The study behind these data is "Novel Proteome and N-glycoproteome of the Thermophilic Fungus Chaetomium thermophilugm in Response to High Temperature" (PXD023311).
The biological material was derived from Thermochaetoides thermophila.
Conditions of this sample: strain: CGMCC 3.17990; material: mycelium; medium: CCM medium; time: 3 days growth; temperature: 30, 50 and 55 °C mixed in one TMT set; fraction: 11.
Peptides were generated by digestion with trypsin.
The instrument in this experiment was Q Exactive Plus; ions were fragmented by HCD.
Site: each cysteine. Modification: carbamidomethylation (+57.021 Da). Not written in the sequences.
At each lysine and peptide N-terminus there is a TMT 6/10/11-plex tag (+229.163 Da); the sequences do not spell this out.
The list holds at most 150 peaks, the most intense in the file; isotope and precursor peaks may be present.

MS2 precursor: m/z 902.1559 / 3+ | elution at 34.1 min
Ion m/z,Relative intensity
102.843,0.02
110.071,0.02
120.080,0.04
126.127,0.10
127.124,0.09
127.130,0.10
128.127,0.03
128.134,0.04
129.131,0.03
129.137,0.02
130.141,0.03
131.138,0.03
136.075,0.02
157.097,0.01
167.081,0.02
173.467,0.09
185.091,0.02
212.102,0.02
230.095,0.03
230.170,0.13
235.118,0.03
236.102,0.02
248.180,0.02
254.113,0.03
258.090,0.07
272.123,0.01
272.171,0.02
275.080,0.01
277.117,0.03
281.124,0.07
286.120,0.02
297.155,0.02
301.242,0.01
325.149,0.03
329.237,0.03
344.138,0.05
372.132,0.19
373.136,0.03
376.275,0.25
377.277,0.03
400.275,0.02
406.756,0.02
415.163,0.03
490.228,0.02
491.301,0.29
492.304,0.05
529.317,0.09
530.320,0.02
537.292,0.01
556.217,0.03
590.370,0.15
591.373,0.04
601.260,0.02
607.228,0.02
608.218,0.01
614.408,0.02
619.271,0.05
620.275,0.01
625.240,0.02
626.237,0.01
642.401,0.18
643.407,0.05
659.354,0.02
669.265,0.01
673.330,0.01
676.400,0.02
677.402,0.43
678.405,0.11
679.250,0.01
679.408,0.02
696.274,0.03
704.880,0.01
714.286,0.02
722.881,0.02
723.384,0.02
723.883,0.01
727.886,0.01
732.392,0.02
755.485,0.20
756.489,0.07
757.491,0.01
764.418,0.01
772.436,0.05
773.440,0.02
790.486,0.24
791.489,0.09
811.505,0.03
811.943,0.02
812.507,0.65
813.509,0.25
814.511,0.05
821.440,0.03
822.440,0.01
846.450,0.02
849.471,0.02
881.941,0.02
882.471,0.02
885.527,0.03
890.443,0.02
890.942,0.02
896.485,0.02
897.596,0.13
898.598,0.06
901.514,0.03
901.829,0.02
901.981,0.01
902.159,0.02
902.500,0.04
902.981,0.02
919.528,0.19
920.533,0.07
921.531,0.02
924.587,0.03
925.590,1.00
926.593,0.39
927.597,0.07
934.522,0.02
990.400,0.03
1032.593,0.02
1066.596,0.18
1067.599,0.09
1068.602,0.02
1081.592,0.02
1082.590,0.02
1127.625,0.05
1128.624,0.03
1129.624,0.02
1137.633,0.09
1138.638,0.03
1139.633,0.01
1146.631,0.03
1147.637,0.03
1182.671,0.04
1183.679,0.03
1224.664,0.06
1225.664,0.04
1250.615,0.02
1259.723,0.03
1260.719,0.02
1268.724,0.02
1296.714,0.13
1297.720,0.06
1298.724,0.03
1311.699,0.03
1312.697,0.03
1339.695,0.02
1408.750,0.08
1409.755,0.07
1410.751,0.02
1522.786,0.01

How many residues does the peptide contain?
It has 21 residues.

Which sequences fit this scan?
{"VAELLGLPCNPSSAFEISVDK": 0.99}

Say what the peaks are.
| m/z | ion |
|---|---|
| 120.080 | imm F |
| 126.127 | reporter |
| 127.124 | reporter |
| 127.130 | reporter |
| 128.127 | reporter |
| 128.134 | reporter |
| 129.131 | reporter |
| 129.137 | reporter |
| 130.141 | reporter |
| 131.138 | reporter |
| 157.097 | int(PS-28) |
| 167.081 | int(PS-18) |
| 185.091 | int(PS) |
| 212.102 | int(NP) |
| 230.095 | int(PC-28) |
| 230.170 | tag ion |
| 254.113 | int(PSS-18) |
| 258.090 | int(PC) |
| 272.123 | int(PSS) |
| 275.080 | int(CN) |
| 277.117 | int(FE) |
| 301.242 | a_1 |
| 329.237 | b_1 |
| 372.132 | int(PCN) |
| 373.136 | int(PCN) isotope |
| 376.275 | y_1 |
| 377.277 | y_1 isotope |
| 400.275 | b_2 |
| 490.228 | int(PSSAF) |
| 491.301 | y_2 |
| 492.304 | y_2 isotope |
| 529.317 | b_3 |
| 530.320 | b_3 isotope |
| 556.217 | int(PCNPS) |
| 590.370 | y_3 |
| 591.373 | y_3 isotope |
| 614.408 | a_4 |
| 619.271 | int(PSSAFE) |
| 620.275 | int(PSSAFE) isotope |
| 642.401 | b_4 |
| 643.407 | b_4 isotope |
| 677.402 | y_4 |
| 678.405 | y_4 isotope |
| 679.408 | y_4 2nd isotope |
| 704.880 | y_11(2+) |
| 755.485 | b_5 |
| 756.489 | b_5 isotope |
| 757.491 | b_5 2nd isotope |
| 790.486 | y_5 |
| 791.489 | y_5 isotope |
| 812.507 | b_6 |
| 813.509 | b_6 isotope |
| 814.511 | b_6 2nd isotope |
| 890.443 | y_14(2+) |
| 890.942 | y_14(2+) isotope |
| 897.596 | a_7 |
| 898.598 | a_7 isotope |
| 902.159 | precursor(3+) |
| 902.500 | precursor(3+) isotope |
| 919.528 | y_6 |
| 920.533 | y_6 isotope |
| 921.531 | y_6 2nd isotope |
| 925.590 | b_7 |
| 926.593 | b_7 isotope |
| 927.597 | b_7 2nd isotope |
| 1066.596 | y_7 |
| 1067.599 | y_7 isotope |
| 1068.602 | y_7 2nd isotope |
| 1137.633 | y_8 |
| 1138.638 | y_8 isotope |
| 1139.633 | y_8 2nd isotope |
| 1182.671 | b_9 |
| 1183.679 | b_9 isotope |
| 1224.664 | y_9 |
| 1225.664 | y_9 isotope |
| 1268.724 | a_10 |
| 1296.714 | b_10 |
| 1297.720 | b_10 isotope |
| 1298.724 | b_10 2nd isotope |
| 1311.699 | y_10 |
| 1312.697 | y_10 isotope |
| 1408.750 | y_11 |
| 1409.755 | y_11 isotope |
| 1410.751 | y_11 2nd isotope |
| 1522.786 | y_12 |

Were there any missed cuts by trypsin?
None.